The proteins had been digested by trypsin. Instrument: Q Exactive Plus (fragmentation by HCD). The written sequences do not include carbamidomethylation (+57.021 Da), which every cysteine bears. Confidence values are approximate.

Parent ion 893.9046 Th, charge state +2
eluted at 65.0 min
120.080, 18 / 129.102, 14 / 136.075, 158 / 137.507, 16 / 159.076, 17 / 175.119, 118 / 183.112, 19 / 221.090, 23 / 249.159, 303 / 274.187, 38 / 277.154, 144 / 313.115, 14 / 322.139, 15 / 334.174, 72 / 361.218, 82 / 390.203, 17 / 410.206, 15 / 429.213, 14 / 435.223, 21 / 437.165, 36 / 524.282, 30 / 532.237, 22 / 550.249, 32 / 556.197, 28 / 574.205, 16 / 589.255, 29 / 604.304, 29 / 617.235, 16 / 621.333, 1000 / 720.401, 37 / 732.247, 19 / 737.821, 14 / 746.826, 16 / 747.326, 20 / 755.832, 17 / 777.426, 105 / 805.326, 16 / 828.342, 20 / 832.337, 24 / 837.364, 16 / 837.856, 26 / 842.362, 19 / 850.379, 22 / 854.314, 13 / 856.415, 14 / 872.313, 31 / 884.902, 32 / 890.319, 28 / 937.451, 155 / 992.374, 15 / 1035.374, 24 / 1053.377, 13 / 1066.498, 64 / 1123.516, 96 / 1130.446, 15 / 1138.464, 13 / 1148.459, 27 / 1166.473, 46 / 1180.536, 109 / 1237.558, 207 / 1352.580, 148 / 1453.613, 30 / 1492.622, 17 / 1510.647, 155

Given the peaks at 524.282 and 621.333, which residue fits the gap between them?
It works out to 97.051, which fits proline (P) (residue mass 97.053).

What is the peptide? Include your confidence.
LYGTDGGGECGVPYSVR 0.99

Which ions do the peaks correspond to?
immonium Y at 136.075, int(GT) at 159.076, y1 at 175.119, int(YG) at 221.090, a2 at 249.159, y2 at 274.187, b2 at 277.154, int(YGT) at 322.139, b3 at 334.174, y3 at 361.218, b4 at 435.223, int(YGTD) at 437.165, y4 at 524.282, b5-H2O at 532.237, b5 at 550.249, b6-H2O at 589.255, y5-NH3 at 604.304, y5 at 621.333, y6 at 720.401, y15-H2O^2 at 746.826, y15-H2O^2+i at 747.326, y15^2 at 755.832, y7 at 777.426, b9-H2O at 832.337, y16^2 at 837.364, p-H2O^2 at 884.902, y8 at 937.451, b10-H2O at 992.374, y9 at 1066.498, y10 at 1123.516, b12-H2O at 1148.459, b12 at 1166.473, y11 at 1180.536, y12 at 1237.558, y13 at 1352.580, y15 at 1510.647

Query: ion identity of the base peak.
The signal at m/z 621.333 is annotated y5: the last 5 residues (PYSVR), charge 1+.

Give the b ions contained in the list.
b2, b3, b4, b5 and b12.

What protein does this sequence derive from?
Purple acid phosphatase (AXG93_4343s1190, A0A176VVN2), residues 359 to 375.

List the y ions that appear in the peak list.
y1, y2, y3, y4, y5, y6, y7, y8, y9, y10, y11, y12, y13, y15 and y16.